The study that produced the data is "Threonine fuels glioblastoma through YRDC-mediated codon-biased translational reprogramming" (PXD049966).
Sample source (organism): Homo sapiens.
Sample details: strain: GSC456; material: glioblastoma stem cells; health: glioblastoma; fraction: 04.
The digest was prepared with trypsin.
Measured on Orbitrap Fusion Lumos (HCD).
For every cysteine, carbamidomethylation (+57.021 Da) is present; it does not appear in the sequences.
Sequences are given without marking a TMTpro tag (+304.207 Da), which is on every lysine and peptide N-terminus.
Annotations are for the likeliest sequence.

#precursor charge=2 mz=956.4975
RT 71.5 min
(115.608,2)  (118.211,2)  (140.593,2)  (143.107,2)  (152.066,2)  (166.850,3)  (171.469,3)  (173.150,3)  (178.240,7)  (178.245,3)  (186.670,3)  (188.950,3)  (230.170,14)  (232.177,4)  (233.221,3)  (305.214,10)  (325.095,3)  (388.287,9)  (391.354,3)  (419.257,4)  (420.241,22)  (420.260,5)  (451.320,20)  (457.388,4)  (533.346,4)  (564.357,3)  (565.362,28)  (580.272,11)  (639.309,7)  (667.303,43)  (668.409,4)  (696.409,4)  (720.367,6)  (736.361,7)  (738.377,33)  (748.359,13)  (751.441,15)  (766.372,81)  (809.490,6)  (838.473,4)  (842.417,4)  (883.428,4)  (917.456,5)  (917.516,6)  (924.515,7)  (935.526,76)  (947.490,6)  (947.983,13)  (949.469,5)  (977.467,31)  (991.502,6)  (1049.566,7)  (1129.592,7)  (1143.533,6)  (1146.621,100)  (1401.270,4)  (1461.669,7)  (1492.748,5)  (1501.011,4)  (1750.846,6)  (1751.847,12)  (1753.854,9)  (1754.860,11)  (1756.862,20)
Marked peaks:
1146.621 → y7
766.372 → b4
935.526 → y5
667.303 → b3
738.377 → a4
977.467 → b6
565.362 → y2
420.241 → b1
451.320 → y1
751.441 → y3
947.983 → prec-NH3 2+
748.359 → b4-H2O
580.272 → b2
305.214 → whole tag
639.309 → a3
1461.669 → b10
1049.566 → y6
1129.592 → y7-NH3
917.516 → y5-H2O
1143.533 → b8-H2O
947.490 → prec-H2O 2+
1492.748 → y10
949.469 → a6
838.473 → y4
Call: DCSVPNPSWNK
Match confidence: high, 99%
Modified residues: only the fixed ones
Calculated mass: 1910.9806 Da
Precursor error: -0.1 ppm
Share of listed intensity explained: 73%
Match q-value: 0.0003
Protein's organism: Homo sapiens
Observed mass: 1910.980 Da
Order not shown by the fragments: none